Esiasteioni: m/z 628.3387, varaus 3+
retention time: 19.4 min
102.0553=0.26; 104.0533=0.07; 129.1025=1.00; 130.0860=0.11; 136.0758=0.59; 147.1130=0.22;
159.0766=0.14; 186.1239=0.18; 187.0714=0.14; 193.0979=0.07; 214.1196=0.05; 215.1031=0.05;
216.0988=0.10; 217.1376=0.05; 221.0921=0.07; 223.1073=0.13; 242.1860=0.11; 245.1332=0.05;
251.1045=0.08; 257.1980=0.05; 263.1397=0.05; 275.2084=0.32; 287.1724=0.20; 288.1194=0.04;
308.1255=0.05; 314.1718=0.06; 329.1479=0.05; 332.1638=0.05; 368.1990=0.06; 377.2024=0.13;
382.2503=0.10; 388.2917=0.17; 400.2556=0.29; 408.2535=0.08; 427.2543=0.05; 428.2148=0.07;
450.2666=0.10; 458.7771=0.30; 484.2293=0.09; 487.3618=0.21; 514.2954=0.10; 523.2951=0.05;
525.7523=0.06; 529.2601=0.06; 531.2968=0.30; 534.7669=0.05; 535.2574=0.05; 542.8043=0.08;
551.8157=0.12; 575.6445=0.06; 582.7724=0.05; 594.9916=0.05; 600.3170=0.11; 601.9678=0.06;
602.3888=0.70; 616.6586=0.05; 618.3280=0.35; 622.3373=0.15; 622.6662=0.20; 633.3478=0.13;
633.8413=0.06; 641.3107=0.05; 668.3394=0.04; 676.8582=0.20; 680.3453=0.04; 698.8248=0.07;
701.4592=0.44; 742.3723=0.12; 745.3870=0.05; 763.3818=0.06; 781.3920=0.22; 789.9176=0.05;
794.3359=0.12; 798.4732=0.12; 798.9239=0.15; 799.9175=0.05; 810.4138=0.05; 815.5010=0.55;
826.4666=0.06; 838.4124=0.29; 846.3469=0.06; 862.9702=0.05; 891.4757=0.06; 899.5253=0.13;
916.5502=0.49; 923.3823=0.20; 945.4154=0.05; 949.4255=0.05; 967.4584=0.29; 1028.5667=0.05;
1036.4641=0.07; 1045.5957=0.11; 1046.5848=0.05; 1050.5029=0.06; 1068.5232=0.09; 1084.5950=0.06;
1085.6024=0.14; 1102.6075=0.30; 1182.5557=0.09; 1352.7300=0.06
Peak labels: 147.1130: y1 +K, 275.2084: y2 +K, 388.2917: y3 +I, 487.3618: y4 +V, 602.3888: y5 +D, 701.4592: y6 +V, 815.5010: y7 +N, 408.2535: y7(2+), 916.5502: y8 +T, 458.7771: y8(2+), 1045.5957: y9 +E, 523.2951: y9(2+), 1102.6075: y10 +G, 551.8157: y10(2+), 633.3478: y11(2+) +Y, 676.8582: y12(2+) +S, 742.3723: y13(2+) +M, 798.9239: y14(2+) +L, 862.9702: y15(2+) +K, 575.6445: y15(3+), 891.4757: y16(2+) +G, 159.0766: b2 +TG, 287.1724: b3 +K, 400.2556: b4 +L, 531.2968: b5 +M, 618.3280: b6 +S, 781.3920: b7 +Y, 838.4124: b8 +G, 967.4584: b9 +E, 484.2293: b9(2+), 1182.5557: b11 +TN, 641.3107: b12(2+) +V, 698.8248: b13(2+) +D, 129.1025: y1-18, 130.0860: y1-17, 257.1980: y2-18, 798.4732: y7-17, 899.5253: y8-17, 450.2666: y8-17(2+), 1028.5667: y9-17, 514.2954: y9-18(2+), 1084.5950: y10-18, 542.8043: y10-18(2+), 668.3394: y12-17(2+), 789.9176: y14-18(2+), 382.2503: b4-18, 600.3170: b6-18, 763.3818: b7-18, 1050.5029: b10-18, 525.7523: b10-18(2+), 582.7724: b11-18(2+), 810.4138: a8, 622.3373: precursor-18(3+), 622.6662: precursor-17(3+), 186.1239: int(GK), 187.0714: int(GE), 193.0979: int(YG-28), 214.1196: int(NV), 215.1031: int(VD), 216.0988: int(TN), 217.1376: int(LM-28), 221.0921: int(YG), 223.1073: int(SY-28), 242.1860: int(KL), 245.1332: int(LM), 251.1045: int(SY), 288.1194: int(GET), 308.1255: int(SYG), 314.1718: int(VDV), 329.1479: int(NVD), 332.1638: int(LMS), 427.2543: int(VDVI), 428.2148: int(NVDV), 102.0553: E immonium, 104.0533: M immonium, 136.0758: Y immonium
ID: TGKLMSYGETNVDVIKK
Estimated confidence: 50%
Other possibilities: TGKLMSYGETNVDVLKK (prob. 50%)
The I/L forms fit the peaks equally well.
Observed mass: 1881.994 Da

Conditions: The study covers Nitratidesulfovibrio vulgaris str. Hildenborough and Methanococcus maripaludis S2. Sample conditions: treatment: monoculture; material: whole cells; medium: CCMA medium, anaerobic, 37 °C; time: stationary phase. Enzyme used for proteolysis: trypsin. Spectra from Orbitrap Exploris 480, fragmentation method HCD.